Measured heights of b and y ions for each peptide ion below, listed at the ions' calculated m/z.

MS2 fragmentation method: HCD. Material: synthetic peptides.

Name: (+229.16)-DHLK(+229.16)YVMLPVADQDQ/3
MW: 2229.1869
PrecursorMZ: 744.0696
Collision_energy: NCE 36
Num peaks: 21
147.076 49 y1
262.103 17 y2
345.197 7 b1
476.803 10 b4^2
482.256 4 b2
558.334 27 b5^2
576.226 1 y5
595.340 2 b3
607.869 62 b6^2
673.389 100 b7^2
729.931 74 b8^2
772.347 2 y7
778.457 8 b9^2
827.991 12 b10^2
863.510 3 b11^2
921.023 8 b12^2
952.598 1 b4
1115.661 2 b5
1214.730 2 b6
1345.770 4 b7
1458.854 2 b8

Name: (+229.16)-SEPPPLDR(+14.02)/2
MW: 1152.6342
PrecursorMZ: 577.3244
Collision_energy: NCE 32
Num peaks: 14
189.135 100 y1
304.162 2 y2
317.202 17 b1
354.706 2 y6^2
417.246 2 y3
446.245 100 b2
514.298 3 y4
543.298 22 b3
611.351 7 y5
640.350 2 b4
708.404 87 y6
837.446 8 y7
850.487 9 b6
965.514 40 b7

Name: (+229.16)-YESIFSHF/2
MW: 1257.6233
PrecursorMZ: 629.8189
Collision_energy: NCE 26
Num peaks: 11
166.086 2 y1
303.145 30 y2
390.177 13 y3
522.276 4 b2
537.246 6 y4
547.279 39 b7^2
609.308 8 b3
722.392 27 b4
737.362 2 y6
869.461 43 b5
956.493 100 b6